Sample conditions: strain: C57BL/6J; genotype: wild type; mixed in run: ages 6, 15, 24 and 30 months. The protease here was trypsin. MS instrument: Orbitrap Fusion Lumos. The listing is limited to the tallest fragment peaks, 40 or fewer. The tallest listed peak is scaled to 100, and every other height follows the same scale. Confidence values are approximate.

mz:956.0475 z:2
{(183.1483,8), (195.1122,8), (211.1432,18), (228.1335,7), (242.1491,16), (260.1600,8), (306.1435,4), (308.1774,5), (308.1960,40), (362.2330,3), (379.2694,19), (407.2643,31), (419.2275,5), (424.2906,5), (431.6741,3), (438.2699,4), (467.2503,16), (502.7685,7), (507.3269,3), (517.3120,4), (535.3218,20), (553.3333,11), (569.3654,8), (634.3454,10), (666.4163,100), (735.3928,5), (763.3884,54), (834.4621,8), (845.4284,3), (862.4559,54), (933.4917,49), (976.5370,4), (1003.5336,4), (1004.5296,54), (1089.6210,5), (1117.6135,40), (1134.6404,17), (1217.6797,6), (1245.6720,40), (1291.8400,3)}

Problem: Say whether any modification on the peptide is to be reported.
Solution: Yes. Modification entry: a TMTpro tag on the N-terminus.

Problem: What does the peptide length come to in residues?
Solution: Length: 16 residues.

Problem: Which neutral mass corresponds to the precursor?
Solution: The calculation (m/z − 1.00728) × 2 returns 1910.080 Da.

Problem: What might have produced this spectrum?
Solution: (tmtpro)-GTGNEVAALQPPLVQL (prob. 0.99)

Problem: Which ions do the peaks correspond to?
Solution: int PL-CO (183.1483), int PP (195.1122), int PL (211.1432), int VQ (228.1335), y2-H2O (242.1491), y2 (260.1600), int PPL (308.1960), b1 (362.2330), int PPLV (407.2643), int PLVQ (438.2699), int PPLVQ (535.3218), y5 (569.3654), b4 (634.3454), y6 (666.4163), a5 (735.3928), b5 (763.3884), a6 (834.4621), b6-NH3 (845.4284), b6 (862.4559), b7 (933.4917), a8 (976.5370), b8 (1004.5296), a9 (1089.6210), b9 (1117.6135), a10 (1217.6797), b10 (1245.6720)

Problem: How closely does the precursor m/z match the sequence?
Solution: Referenced to the computed m/z of 956.0472, the error is +0.4 ppm.

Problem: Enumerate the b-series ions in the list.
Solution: b1, b4, b5, b6, b7, b8, b9 and b10.

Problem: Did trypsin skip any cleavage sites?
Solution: Count: 0.

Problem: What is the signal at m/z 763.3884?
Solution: At m/z 763.3884 the ion is b5, which denotes the first 5 residues (GTGNE), charge 1+.